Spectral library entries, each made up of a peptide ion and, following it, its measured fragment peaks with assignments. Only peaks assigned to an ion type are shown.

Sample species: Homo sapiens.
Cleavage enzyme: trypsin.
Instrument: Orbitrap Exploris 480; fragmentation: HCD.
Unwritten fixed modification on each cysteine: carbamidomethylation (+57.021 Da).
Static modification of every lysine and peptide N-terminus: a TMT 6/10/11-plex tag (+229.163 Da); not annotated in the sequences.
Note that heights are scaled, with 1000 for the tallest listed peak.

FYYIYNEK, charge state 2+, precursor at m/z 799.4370
[120.081,119] = imm(F) / [136.076,83] = imm(Y) /
[230.170,1000] = intact tag / [349.244,153] = a1 /
[376.276,308] = y1 / [377.235,334] = b1 /
[505.319,107] = y2 / [512.307,101] = a2 /
[540.301,284] = b2 / [619.361,159] = y3 /
[675.366,97] = a3 / [703.364,323] = b3 /
[782.424,190] = y4 / [816.447,157] = b4 /
[895.510,69] = y5 / [1058.568,59] = y6
Assignment confidence: 0.99

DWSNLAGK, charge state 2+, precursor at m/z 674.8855
[159.091,60] = imm(W) / [230.170,1000] = intact tag /
[345.197,309] = b1 / [376.275,359] = y1 /
[433.297,193] = y2 / [504.333,169] = y3 /
[531.274,83] = b2 / [617.408,83] = y4 /
[618.306,80] = b3 / [666.370,122] = prec-NH3(2+) /
[731.460,65] = y5 / [732.358,192] = b4 /
[817.437,91] = a5 / [818.483,72] = y6 /
[845.438,174] = b5 / [1004.583,85] = y7
Assignment confidence: 0.99

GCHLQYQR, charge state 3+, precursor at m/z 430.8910
[110.071,1000] = imm(H) / [112.087,80] = imm(R-NH3) /
[136.076,114] = imm(Y) / [158.093,76] = y1-NH3 /
[175.119,345] = y1 / [230.170,367] = intact tag /
[286.151,87] = y2-NH3 / [287.192,91] = b1 /
[292.644,124] = b3(2+) / [303.176,51] = y2 /
[419.228,239] = a2 / [447.223,410] = b2 /
[449.217,50] = y3-NH3 / [466.240,167] = y3 /
[556.285,195] = a3 / [576.285,69] = y4-H2O /
[577.273,149] = y4-NH3 / [584.280,293] = b3 /
[594.299,324] = y4 / [707.377,208] = y5
Assignment confidence: 0.99

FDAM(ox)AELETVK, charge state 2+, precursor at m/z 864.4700
[120.081,71] = imm(F) / [230.170,535] = intact tag /
[349.243,192] = a1 / [376.276,327] = y1 /
[464.270,129] = a2 / [475.344,110] = y2 /
[492.265,417] = b2 / [535.307,43] = a3 /
[563.303,151] = b3 / [576.391,188] = y3 /
[646.341,94] = b4-CH4SO / [705.438,107] = y4 /
[710.339,45] = b4 / [717.374,77] = b5-CH4SO /
[832.468,1000] = prec-CH4SO(2+) / [846.420,185] = b6-CH4SO /
[947.558,70] = y6 / [959.510,83] = b7-CH4SO /
[1018.597,128] = y7 / [1088.547,102] = b8-CH4SO /
[1101.637,83] = y8-CH4SO / [1172.667,120] = y9-CH4SO
Assignment confidence: 0.99

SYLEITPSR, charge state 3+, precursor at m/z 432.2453
[112.086,56] = imm(R-NH3) / [136.075,117] = imm(Y) /
[175.120,365] = y1 / [180.105,77] = y3(2+) /
[185.091,54] = PS internal / [230.170,460] = intact tag /
[245.124,84] = y2-NH3 / [262.150,93] = y2 /
[317.202,239] = b1 / [341.192,73] = y3-H2O /
[342.176,179] = y3-NH3 / [359.204,618] = y3 /
[452.272,251] = a2 / [460.252,363] = y4 /
[480.266,1000] = b2 / [565.351,181] = a3 /
[573.336,231] = y5 / [593.348,640] = b3 /
[694.396,170] = a4 / [702.376,62] = y6 /
[722.391,680] = b4
Assignment confidence: 0.99

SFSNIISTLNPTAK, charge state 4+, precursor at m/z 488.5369
[120.081,143] = imm(F) / [230.170,225] = intact tag /
[376.275,405] = y1 / [447.314,435] = y2 /
[548.358,259] = y3 / [551.307,269] = b3 /
[637.356,165] = a4 / [645.413,464] = y4 /
[665.348,1000] = b4 / [778.433,248] = b5
Assignment confidence: 0.99